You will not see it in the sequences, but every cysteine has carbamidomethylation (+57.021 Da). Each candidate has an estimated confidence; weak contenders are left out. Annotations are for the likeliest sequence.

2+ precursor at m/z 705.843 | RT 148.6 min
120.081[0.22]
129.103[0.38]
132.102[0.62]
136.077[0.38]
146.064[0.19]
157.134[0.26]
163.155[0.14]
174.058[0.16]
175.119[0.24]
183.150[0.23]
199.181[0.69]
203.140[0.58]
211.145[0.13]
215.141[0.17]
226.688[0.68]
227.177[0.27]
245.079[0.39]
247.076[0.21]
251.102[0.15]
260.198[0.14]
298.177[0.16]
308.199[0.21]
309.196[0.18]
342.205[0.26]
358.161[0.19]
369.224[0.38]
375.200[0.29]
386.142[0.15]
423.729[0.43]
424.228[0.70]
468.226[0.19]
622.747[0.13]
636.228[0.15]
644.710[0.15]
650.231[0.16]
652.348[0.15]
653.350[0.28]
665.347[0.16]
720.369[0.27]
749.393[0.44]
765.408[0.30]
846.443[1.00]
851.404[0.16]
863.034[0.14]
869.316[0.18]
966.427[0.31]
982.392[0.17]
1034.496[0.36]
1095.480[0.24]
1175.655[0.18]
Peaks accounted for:
m/z 132.102: y1
m/z 136.077: immonium Y
m/z 199.181: a2
m/z 203.140: y2
m/z 227.177: b2
m/z 342.205: b3
m/z 720.369: b6
m/z 851.404: b7
m/z 966.427: b8
m/z 1095.480: b9
Best hit: IIDYSQMDELAL
How sure: 99%
Modifications: none; Chemical formula: C62H99N13O22S; Monoisotopic mass: 1409.6748 Da; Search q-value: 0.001; Protein: Protein RRP5 homolog (PDCD11, Q14690); Protein positions: 421-432; Protein's organism: Homo sapiens; Neutral mass: 1409.671 Da; Cleavage: one end was not made by the enzyme; Order taken from the database: Y4-Q6

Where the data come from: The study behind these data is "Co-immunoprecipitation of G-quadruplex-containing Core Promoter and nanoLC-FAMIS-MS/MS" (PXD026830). The sample comes from Homo sapiens. The sample: strain: HEK293T; material: nuclear extract; extract: pull-down with biotinylated G4-containing core promoter DNA; treatment: vehicle (DMSO). Peptides were produced with trypsin as the protease. The measurements used Orbitrap Exploris 480 as the mass spectrometer and HCD for fragmentation.